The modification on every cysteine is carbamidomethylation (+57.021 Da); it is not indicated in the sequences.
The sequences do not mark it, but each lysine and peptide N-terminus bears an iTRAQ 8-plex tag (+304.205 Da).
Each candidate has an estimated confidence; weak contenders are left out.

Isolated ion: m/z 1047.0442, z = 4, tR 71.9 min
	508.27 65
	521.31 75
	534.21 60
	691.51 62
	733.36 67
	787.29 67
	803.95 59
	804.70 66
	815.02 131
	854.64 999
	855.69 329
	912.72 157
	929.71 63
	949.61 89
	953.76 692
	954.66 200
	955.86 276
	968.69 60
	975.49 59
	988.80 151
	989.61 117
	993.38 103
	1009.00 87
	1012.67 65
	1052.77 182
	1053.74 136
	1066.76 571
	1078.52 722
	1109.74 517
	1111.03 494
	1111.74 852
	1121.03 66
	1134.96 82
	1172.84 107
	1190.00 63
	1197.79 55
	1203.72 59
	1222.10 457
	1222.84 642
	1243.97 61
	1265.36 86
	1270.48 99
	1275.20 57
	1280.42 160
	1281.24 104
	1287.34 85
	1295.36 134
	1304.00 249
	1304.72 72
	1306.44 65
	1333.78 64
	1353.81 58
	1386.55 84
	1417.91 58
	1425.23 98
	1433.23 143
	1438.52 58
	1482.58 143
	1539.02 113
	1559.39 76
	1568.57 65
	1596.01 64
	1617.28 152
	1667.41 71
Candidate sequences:
- TGEEW(diox)LVTVQDTEAHVPDVYEEVLGVVPITTLGPR (prob. 30%)
- something else (prob. 70%)
Neutral mass: 4184.148 Da
Fragment annotation: y8 at 854.64, y8 13C at 855.69, y17-H2O^2 at 912.72, y9 at 953.76, y9 13C at 954.66, y10 at 1052.77, y10 13C at 1053.74, b16^2 at 1066.76, y11 at 1109.74, b18^2 at 1172.84, b19^2 at 1222.10, y12 at 1222.84, y24-H2O^2 at 1287.34, b20^2 or y13-H2O at 1304.00, b9-H2O at 1333.78, y25^2 at 1353.81, y26^2 at 1417.91, b23^2 at 1482.58, b24^2 at 1539.02, b26^2 at 1617.28

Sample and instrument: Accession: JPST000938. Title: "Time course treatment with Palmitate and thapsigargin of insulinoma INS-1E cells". The sample material stems from Rattus rattus. Recorded for this sample: material: INS-1E insulinoma cells; strain: INS-1E. Protein digestion was performed with trypsin. Instrument: LTQ Orbitrap Velos, CID. Expect fragment mass errors of up to 0.5 m/z.